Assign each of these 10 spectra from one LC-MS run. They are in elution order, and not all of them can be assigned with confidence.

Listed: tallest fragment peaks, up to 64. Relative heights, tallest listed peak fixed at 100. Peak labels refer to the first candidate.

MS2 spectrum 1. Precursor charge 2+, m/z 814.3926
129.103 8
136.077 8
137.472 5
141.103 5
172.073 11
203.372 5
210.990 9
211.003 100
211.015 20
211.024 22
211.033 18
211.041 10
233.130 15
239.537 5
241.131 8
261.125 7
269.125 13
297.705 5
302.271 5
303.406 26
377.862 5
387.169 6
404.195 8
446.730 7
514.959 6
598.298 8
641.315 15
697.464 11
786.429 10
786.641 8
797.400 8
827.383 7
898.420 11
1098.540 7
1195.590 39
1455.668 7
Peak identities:
- y5, 641.315
- y7, 827.383
- y8, 898.420
- y10, 1098.540
- y11, 1195.590
- y11++, 598.298
- b2, 172.073
- b3, 269.125
- a3, 241.131
- Y immonium, 136.077
Proposed sequence: GNPYPSLAADHSQNR with an M+1 precursor
Confidence in the match: 99%
Modified residues: none
Molecular formula: C68H103N23O24
Source protein: Large ribosomal subunit protein bL17m (mRpL17, Q9W0S6)
Location: 137-151
Protein's organism: Drosophila melanogaster

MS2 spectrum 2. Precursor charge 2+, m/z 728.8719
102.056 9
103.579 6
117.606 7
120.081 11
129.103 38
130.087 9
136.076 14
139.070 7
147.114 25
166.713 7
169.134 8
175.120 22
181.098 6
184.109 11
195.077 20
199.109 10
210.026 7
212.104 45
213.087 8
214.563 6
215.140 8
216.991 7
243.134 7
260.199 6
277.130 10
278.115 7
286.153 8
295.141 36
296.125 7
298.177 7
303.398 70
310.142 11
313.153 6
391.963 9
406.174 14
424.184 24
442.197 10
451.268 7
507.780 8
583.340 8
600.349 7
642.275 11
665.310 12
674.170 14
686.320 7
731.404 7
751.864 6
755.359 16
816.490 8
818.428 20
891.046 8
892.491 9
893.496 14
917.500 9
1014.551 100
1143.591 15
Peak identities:
- y1, 147.114
- y2, 260.199
- y6, 731.404
- y7, 818.428
- y8, 917.500
- y9, 1014.551
- y9++, 507.780
- y10, 1143.591
- b2, 212.104
- b3, 313.153
- b4, 442.197
- y1-H2O, 129.103
- y1-NH3, 130.087
- b2-NH3, 195.077
- b3-H2O, 295.141
- b3-NH3, 296.125
- b4-H2O, 424.184
- a2, 184.109
- PT-H2O internal, 181.098
- PT internal, 199.109
- EI-CO internal, 215.140
- EI internal, 243.134
- PVSNDE internal, 642.275
- E immonium, 102.056
Proposed sequence: NPTEPVSNDEIIK with an M+1 precursor
Confidence in the match: 99%
Modified residues: none
Molecular formula: C62H102N16O24
Source protein: Mitochondrial proton/calcium exchanger protein (Letm1, P91927)
Location: 323-335
Protein's organism: Drosophila melanogaster

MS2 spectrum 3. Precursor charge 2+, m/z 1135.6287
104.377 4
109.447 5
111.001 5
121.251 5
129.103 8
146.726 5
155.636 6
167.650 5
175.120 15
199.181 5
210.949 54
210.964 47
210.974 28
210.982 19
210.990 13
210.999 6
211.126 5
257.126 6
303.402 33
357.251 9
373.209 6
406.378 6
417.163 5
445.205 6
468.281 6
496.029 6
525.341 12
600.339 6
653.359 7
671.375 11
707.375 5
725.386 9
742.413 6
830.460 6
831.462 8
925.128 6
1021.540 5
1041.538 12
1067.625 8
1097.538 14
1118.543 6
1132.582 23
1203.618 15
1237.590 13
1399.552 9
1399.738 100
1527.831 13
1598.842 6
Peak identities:
- y1, 175.120
- y10, 1132.582
- y11, 1203.618
- y13, 1399.738
- y14, 1527.831
- b6, 600.339
- b7, 671.375
- b8, 742.413
- b5-H2O, 468.281
- b7-H2O, 653.359
- b8-NH3, 725.386
- a2, 199.181
- ANA internal, 257.126
- ISTA internal, 373.209
Proposed sequence: LISTANAAKPVAPYNQAVVADR with an M+1 precursor
Confidence in the match: 90%
Modified residues: none
Molecular formula: C100H165N29O31
Source protein: RutC family protein UK114 (UK114, Q9V3W0)
Location: 8-29
Protein's organism: Drosophila melanogaster

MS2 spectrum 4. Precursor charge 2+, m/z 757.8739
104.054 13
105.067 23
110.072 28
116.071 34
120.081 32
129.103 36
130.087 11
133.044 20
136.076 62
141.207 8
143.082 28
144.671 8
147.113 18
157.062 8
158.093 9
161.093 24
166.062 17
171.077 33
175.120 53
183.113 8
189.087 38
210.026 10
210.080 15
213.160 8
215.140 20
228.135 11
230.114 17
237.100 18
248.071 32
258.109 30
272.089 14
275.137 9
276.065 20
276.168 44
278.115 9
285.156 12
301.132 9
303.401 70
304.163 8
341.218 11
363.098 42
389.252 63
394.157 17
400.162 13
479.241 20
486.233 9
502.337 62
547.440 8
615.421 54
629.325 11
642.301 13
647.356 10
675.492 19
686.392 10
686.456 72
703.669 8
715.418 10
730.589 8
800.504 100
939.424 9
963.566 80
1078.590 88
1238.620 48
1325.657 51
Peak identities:
- y1, 175.120
- y2, 276.168
- y3, 389.252
- y4, 502.337
- y5, 615.421
- y6, 686.456
- y7, 800.504
- y8, 963.566
- y9, 1078.590
- y10, 1238.620
- y11, 1325.657
- b2, 189.087
- y1-NH3, 158.093
- b2-H2O, 171.077
- b3-H2O, 258.109
- a2, 161.093
- LT internal, 215.140
- SC[Carbamidomethyl] internal, 248.071
- C[Carbamidomethyl]D internal, 276.065
- YN internal, 278.115
- SC[Carbamidomethyl]D internal, 363.098
- C(cam) immonium, 133.044
- Y immonium, 136.076
Proposed sequence: STSC[Carbamidomethyl]DYNALLLTR with an M+1 precursor
Confidence in the match: 99%
Modified residues: carbamidomethylation on C4
Molecular formula: C63H104N18O23S
Source protein: GH04973p (Dmel\CG10194, Q9VIV6)
Location: 25-37
Protein's organism: Drosophila melanogaster

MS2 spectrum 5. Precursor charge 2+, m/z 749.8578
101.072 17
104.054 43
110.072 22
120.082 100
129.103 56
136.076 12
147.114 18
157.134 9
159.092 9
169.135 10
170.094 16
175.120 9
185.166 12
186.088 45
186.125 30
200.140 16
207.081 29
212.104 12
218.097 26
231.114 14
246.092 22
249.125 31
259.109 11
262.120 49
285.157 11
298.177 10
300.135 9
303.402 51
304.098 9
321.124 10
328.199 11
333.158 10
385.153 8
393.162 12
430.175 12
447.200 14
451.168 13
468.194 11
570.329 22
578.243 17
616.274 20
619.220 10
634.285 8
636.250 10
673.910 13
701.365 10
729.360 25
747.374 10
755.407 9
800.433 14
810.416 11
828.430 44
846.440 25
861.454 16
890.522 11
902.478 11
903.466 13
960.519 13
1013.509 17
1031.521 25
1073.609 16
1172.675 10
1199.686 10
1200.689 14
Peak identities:
- y2, 207.081
- y3, 321.124
- y4, 468.194
- b6, 634.285
- b7, 747.374
- b8, 846.440
- b9, 903.466
- b10, 1031.521
- y3-NH3, 304.098
- y4-NH3, 451.168
- y6-NH3, 636.250
- b2-H2O, 259.109
- b6-H2O, 616.274
- b7-H2O, 729.360
- b8-H2O, 828.430
- b10-H2O, 1013.509
- a2, 249.125
- VGQ internal, 285.157
- GQF internal, 333.158
- FNM internal, 393.162
- GQFN internal, 447.200
- Q immonium, 101.072
- M immonium, 104.054
- F immonium, 120.082
Proposed sequence: EFGKGDLVGQFNMG
Confidence in the match: 99%
Modified residues: none
Molecular formula: C66H99N17O21S
Precursor error: +5.9 ppm

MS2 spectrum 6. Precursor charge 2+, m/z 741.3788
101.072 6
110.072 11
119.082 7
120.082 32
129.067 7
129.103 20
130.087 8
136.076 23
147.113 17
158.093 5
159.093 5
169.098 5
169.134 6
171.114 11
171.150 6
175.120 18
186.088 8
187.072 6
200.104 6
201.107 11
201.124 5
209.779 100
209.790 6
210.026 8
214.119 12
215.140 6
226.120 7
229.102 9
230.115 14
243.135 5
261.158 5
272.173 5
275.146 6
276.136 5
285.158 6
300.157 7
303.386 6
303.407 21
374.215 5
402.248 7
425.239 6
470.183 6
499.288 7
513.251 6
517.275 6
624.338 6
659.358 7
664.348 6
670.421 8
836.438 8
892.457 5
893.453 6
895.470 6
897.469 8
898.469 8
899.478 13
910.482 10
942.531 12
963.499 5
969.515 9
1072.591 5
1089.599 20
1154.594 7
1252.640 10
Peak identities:
- y1, 175.120
- y3, 402.248
- y4, 517.275
- y5, 664.348
- y7, 910.482
- y11, 1252.640
- b2, 230.115
- y1-NH3, 158.093
- y7-NH3, 893.453
- Q immonium, 101.072
- F immonium, 120.082
Proposed sequence: TQAGDVFVFN[Deamidated]NLR
Confidence in the match: 95%
Modified residues: deamidation on N10
Molecular formula: C66H100N18O21
Precursor error: +8.1 ppm

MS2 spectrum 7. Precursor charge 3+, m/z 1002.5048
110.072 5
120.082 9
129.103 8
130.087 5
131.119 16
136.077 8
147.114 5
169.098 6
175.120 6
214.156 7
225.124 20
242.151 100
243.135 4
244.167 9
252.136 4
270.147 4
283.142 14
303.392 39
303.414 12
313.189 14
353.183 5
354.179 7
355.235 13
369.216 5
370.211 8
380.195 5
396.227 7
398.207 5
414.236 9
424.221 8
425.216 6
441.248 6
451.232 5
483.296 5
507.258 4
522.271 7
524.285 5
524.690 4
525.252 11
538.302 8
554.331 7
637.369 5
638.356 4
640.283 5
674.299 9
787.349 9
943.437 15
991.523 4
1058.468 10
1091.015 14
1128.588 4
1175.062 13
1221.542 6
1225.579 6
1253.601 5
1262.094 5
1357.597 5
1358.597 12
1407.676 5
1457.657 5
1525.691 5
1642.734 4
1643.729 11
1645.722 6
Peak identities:
- y1, 147.114
- y4, 525.252
- y5, 640.283
- y6, 787.349
- y8, 943.437
- y9, 1058.468
- y10, 1221.542
- y11, 1358.597
- y12, 1457.657
- y14, 1643.729
- y20++, 1091.015
- y22++, 1175.062
- y23++, 1225.579
- b2, 242.151
- b3, 355.235
- b4, 483.296
- b5, 554.331
- y1-H2O, 129.103
- y1-NH3, 130.087
- b2-NH3, 225.124
- b6-H2O, 637.369
- b6-NH3, 638.356
- a2, 214.156
- PA internal, 169.098
- ATP-H2O internal, 252.136
- ATP internal, 270.147
- APN internal, 283.142
- IQA internal, 313.189
- APNA internal, 354.179
- QIQ internal, 370.211
- PAPN internal, 380.195
- QATP internal, 398.207
- IQAT internal, 414.236
- PNAAA internal, 425.216
- QIQA internal, 441.248
- PAPNA internal, 451.232
- PAPNAA internal, 522.271
- PNAAAL internal, 538.302
- H immonium, 110.072
- F immonium, 120.082
- Y immonium, 136.077
Proposed sequence: IQIQATPAPNAAALGEVHYN[Deamidated]GVFDC[Carbamidomethyl]FAK with an M+2 precursor
Confidence in the match: 90%
Modified residues: deamidation on N20 and carbamidomethylation on C25
Molecular formula: C135H203N35O41S
Source protein: Mitochondrial 2-oxodicarboxylate carrier (Dmel\CG5254, Q9V3T2)
Location: 42-69
Protein's organism: Drosophila melanogaster

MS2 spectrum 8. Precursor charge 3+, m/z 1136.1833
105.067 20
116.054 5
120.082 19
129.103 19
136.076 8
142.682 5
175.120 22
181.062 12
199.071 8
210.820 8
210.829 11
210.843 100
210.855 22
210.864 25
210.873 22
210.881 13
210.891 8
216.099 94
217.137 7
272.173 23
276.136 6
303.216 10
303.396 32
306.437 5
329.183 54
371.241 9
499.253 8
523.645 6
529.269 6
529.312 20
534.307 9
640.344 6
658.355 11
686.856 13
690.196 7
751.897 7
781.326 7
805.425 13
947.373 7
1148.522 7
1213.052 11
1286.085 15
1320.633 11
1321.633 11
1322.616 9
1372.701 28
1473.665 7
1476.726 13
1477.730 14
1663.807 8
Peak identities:
- y1, 175.120
- y2, 303.216
- y4, 529.312
- y5, 658.355
- y6, 805.425
- y10, 1321.633
- y12, 1477.730
- y14, 1663.807
- y20++, 1148.522
- y23++, 1286.085
- b2, 216.099
- b3, 329.183
- y5-H2O, 640.344
- b2-NH3, 199.071
- AFG internal, 276.136
- F immonium, 120.082
Proposed sequence: SQLMDSTAFGAAMC[Carbamidomethyl]AAQADGVN[Deamidated]LC[Carbamidomethyl]QFEPEKR with an M+2 precursor
Confidence in the match: 65%
Alternative assignments: SQLMDSTAFGAAMC[Carbamidomethyl]AAQADGVNLC[Carbamidomethyl]Q[Deamidated]FEPEKR with an M+2 precursor 20%; something else 15%
Source protein: glycerol kinase (Gk2, Q961K9)
Location: 467-497
Protein's organism: Drosophila melanogaster

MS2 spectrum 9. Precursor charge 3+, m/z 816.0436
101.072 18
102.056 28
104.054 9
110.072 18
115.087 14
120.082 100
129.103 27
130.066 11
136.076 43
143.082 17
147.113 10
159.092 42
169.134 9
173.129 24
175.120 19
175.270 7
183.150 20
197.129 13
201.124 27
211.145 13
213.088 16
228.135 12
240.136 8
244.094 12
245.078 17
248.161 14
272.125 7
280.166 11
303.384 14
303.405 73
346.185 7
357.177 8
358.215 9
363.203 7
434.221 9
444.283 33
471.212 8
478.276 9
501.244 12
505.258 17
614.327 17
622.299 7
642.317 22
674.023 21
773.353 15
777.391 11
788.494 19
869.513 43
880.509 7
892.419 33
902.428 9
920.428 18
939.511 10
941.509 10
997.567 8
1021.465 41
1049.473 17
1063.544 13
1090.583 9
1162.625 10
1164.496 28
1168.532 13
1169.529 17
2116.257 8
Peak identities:
- y1, 175.120
- y3, 434.221
- y4, 505.258
- y5, 642.317
- y6, 773.353
- y7, 920.428
- y8, 1049.473
- y9, 1164.496
- b5, 501.244
- b6, 614.327
- b7, 777.391
- b8, 892.419
- b9, 1021.465
- b10, 1168.532
- E immonium, 102.056
- M immonium, 104.054
- H immonium, 110.072
- F immonium, 120.082
- Y immonium, 136.076
- b10 isotope, 1169.529
Proposed sequence: RATGDLYDEFIDEFMHAC[Carbamidomethyl]VR with an M+1 precursor
Confidence in the match: 99%
Modified residues: carbamidomethylation on C18
Molecular formula: C106H157N29O34S2

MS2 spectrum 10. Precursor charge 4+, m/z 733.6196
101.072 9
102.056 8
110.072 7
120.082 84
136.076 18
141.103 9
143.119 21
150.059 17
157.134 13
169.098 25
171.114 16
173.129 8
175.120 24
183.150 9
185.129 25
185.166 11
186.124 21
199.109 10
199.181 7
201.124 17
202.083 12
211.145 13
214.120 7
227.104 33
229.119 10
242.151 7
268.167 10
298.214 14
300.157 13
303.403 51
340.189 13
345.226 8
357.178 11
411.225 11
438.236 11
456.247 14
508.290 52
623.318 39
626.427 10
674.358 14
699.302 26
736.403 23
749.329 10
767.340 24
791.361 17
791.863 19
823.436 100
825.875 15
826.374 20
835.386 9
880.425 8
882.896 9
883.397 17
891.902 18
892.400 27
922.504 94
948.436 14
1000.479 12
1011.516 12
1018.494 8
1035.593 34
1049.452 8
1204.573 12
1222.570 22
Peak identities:
- y1, 175.120
- y3, 345.226
- y4, 508.290
- y5, 623.318
- y6, 736.403
- y7, 823.436
- y8, 922.504
- y9, 1035.593
- b2, 229.119
- b3, 300.157
- b9, 1049.452
- b12++, 699.302
- b14++, 791.361
- b16++, 891.902
- b17++, 948.436
- b15-H2O++, 825.875
- b15-NH3++, 826.374
- b16-H2O++, 882.896
- a2, 201.124
- AV-CO internal, 143.119
- LA-CO internal, 157.134
- AV internal, 171.114
- LA internal, 185.129
- SN internal, 202.083
- Q immonium, 101.072
- H immonium, 110.072
- Y immonium, 136.076
- b14++ isotope, 791.863
- b16-H2O++ isotope, 883.397
- b16++ isotope, 892.400
Proposed sequence: DLAVHC[Carbamidomethyl]HDTYGQALSNILVSLDYGIR with an M+1 precursor
Confidence in the match: 98%
Modified residues: carbamidomethylation on C6
Molecular formula: C128H200N36O41S

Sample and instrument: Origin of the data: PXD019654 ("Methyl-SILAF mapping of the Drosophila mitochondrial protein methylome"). Source species: Drosophila melanogaster. Enzyme: trypsin. Method used for fragmentation: HCD.